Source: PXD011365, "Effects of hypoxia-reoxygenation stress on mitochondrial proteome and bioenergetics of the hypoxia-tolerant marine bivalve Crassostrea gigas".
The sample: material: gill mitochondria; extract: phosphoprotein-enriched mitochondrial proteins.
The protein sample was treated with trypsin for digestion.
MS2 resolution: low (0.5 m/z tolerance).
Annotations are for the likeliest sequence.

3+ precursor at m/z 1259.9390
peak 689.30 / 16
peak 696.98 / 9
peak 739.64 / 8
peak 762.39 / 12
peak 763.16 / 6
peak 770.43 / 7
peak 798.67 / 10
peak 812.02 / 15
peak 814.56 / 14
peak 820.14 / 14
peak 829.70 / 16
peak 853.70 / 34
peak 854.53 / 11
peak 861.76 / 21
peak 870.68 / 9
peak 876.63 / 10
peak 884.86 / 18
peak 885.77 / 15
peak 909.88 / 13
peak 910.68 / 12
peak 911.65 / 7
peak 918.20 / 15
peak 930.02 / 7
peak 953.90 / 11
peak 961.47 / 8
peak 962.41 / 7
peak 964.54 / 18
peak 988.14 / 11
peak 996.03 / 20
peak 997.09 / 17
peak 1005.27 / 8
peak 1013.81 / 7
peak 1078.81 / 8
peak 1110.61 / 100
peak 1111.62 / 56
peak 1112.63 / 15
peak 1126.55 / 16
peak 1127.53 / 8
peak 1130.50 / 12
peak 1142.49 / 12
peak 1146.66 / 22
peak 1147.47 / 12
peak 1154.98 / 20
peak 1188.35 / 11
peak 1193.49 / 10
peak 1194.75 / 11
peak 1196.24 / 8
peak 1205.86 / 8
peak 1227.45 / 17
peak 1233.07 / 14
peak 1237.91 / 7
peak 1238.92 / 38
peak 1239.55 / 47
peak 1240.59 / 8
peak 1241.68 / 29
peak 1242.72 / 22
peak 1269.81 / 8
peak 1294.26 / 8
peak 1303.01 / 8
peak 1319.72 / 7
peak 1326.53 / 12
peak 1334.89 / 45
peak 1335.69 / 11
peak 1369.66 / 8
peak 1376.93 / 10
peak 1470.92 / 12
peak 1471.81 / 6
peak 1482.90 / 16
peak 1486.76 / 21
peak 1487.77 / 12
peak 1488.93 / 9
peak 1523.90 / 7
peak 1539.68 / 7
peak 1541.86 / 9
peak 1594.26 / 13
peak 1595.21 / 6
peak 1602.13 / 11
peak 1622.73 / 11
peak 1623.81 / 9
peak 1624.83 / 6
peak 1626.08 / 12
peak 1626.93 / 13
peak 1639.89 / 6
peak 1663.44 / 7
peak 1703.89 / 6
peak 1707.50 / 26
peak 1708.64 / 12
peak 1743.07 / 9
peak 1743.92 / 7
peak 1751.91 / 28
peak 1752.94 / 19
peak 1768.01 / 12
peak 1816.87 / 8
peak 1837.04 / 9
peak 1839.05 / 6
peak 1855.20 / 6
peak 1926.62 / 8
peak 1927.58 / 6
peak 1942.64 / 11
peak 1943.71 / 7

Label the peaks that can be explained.
1110.61 (y11), 1111.62 (y11 isotope), 1239.55 (b11), 1334.89 (b24^2+), 1707.50 (b32^2+), 1146.66 (b21^2+), 1486.76 (y14), 1126.55 (b10), 1482.90 (b27^2+ or y28-H2O^2+), 812.02 (b14^2+), 814.56 (y8), 762.39 (b13^2+), 1626.08 (b31^2+), 1487.77 (y14 isotope), 1768.01 (y17), 1622.73 (b14), 1188.35 (b22-H2O^2+), 1602.13 (y30^2+), 798.67 (b22^3+), 1623.81 (b14 isotope), 1837.04 (b16), 1743.07 (b33^2+), 1127.53 (b10 isotope), 1240.59 (b11 isotope), 1078.81 (y21^2+), 1523.90 (b13), 1539.68 (y15-H2O)

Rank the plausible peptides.
#1 [Gln->pyro-Glu]-QMPVHYGSQDLHFVTISSPLATQM[Oxidation]PQASGAAYAFK, 0.90
#2 [Gln->pyro-Glu]-QM[Oxidation]PVHYGSQDLHFVTISSPLATQMPQASGAAYAFK, 0.10
The peaks do not settle the modification site.